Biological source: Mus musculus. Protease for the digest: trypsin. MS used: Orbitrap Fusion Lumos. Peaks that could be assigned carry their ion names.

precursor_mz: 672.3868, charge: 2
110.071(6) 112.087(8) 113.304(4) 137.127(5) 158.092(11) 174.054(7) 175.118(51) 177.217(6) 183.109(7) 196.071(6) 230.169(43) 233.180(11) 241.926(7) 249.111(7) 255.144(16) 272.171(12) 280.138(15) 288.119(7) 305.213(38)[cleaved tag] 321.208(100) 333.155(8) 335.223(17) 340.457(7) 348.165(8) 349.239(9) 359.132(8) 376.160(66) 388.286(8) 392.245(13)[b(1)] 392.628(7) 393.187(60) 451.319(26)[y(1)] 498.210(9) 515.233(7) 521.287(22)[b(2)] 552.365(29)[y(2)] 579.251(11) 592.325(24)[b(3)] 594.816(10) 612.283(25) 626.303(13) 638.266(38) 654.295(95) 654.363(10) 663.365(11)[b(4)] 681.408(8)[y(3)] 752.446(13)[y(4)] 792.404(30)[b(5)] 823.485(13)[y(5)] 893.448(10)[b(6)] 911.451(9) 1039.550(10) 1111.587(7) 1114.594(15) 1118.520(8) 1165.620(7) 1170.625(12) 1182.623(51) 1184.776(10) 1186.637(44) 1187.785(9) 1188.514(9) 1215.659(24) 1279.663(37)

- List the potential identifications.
  (+304.21)-SEAAETK(+304.21) 99%

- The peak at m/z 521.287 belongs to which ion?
  m/z 521.287 is labelled b(2), which refers to the first 2 residues (SE), charge 1+.

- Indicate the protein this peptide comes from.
  MAP7 domain-containing protein 1 (Map7d1, A2AJI0), residues 728 to 734.